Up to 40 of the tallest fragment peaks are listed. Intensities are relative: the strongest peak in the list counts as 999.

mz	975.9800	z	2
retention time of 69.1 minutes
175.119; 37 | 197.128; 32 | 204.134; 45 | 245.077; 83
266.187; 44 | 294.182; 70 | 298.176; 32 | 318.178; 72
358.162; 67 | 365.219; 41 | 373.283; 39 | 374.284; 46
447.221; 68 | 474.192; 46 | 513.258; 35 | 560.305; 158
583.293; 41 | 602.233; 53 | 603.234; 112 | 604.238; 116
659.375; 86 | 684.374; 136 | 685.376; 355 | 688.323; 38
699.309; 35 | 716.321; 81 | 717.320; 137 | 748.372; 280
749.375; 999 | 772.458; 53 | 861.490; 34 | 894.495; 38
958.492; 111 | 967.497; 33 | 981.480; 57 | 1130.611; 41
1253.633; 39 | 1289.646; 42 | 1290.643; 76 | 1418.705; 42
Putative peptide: LTTAM[+15.9949]QC[+57.0215]DEIIVLENGK
Conf.: fairly high, 90%
Calculated mass: 1949.9438 Da
Mass error: +0.8 ppm
Share of listed intensity explained: 15%
Backbone bonds with an ion: 7 of 16
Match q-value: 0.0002
Protein's organism: Pisum sativum
Assignments: {"b2-H2O": 197.128, "y2": 204.134, "b3-H2O": 298.176, "y3": 318.178, "y4": 447.221, "y5": 560.305, "y6": 659.375, "y7": 772.458, "y11": 1289.646}

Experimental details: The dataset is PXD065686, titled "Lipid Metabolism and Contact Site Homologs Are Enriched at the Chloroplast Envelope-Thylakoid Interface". Biological source: Lathyrus oleraceus. Recorded for this sample: material: chloroplast membrane fraction; extract: sucrose gradient membrane fraction, in-gel tryptic digest. Proteins were subjected to digestion with trypsin. MS/MS acquired on Orbitrap Eclipse.